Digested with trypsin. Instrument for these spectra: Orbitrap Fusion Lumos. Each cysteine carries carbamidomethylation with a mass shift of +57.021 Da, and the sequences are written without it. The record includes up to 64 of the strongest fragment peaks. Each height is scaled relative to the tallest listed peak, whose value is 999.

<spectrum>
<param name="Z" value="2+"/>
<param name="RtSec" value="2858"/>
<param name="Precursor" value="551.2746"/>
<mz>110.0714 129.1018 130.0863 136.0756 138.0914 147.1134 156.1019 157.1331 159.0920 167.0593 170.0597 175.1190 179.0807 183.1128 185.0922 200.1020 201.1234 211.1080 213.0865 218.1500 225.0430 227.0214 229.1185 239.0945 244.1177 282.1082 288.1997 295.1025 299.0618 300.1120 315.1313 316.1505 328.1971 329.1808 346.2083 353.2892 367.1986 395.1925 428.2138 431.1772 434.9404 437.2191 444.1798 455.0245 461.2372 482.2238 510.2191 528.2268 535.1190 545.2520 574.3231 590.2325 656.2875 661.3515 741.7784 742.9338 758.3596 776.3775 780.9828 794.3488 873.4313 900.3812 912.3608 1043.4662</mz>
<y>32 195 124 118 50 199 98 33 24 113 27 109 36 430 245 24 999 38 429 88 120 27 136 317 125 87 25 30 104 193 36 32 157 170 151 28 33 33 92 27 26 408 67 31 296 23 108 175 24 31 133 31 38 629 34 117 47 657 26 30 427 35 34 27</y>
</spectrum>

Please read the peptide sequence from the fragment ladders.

Precursor at m/z 551.2746 and 2+, hence neutral mass 1100.535 Da.

The y ions, taken from the C-terminus, build up from water plus a proton (19.018):
y1 147.1134: +128.0956 = K
y2 218.1500: +71.0366 = A
y3 346.2083: +128.0583 = Q
y4 461.2372: +115.0289 = D
y5 574.3231: +113.0859 = L/I
y6 661.3515: +87.0284 = S
y7 776.3775: +115.0260 = perhaps D
y8 873.4313: +97.0538 = P
Intact peptide (MH+) less the final y ion: 228.11 = a gap consistent with D + L/I, or E + V, or M + P

b ions read from the N-terminal end; the starting point is a proton (1.007):
b2 229.1185: +228.1112 = a gap consistent with D + L/I, or E + V, or M + P
b 528.2268: +299.1083 = an unresolved gap

So far the sequence reads <228.1112>P<115.0260>SLDQAK, with masses in place of the unread parts. L stands for leucine or isoleucine, which have the same mass.

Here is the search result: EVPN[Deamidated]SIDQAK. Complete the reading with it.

EV accounts for the 228.1112 gap (calc. 228.111).
N[Deamidated] accounts for the 115.0260 gap (calc. 115.027).
Whole peptide: calculated 1100.535 Da, measured 1100.535.

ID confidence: almost certain, 99%
Annotation: y1-H2O 129.1018, y1-NH3 130.0863, y1 147.1134, internal-PN[Deamidated]-CO 185.0922, internal-QA 200.1020, a2 201.1234, b2-H2O 211.1080, internal-PN[Deamidated] 213.0865, y2 218.1500, b2 229.1185, internal-DQA 315.1313, internal-N[Deamidated]SI 316.1505, y3-H2O 328.1971, y3-NH3 329.1808, y3 346.2083, y8-H2O++ 428.2138, internal-N[Deamidated]SID 431.1772, y8++ 437.2191, y4 461.2372, b5-H2O 510.2191, b5 528.2268, y5 574.3231, internal-PN[Deamidated]SIDQ 656.2875, y6 661.3515, y7 776.3775, y8 873.4313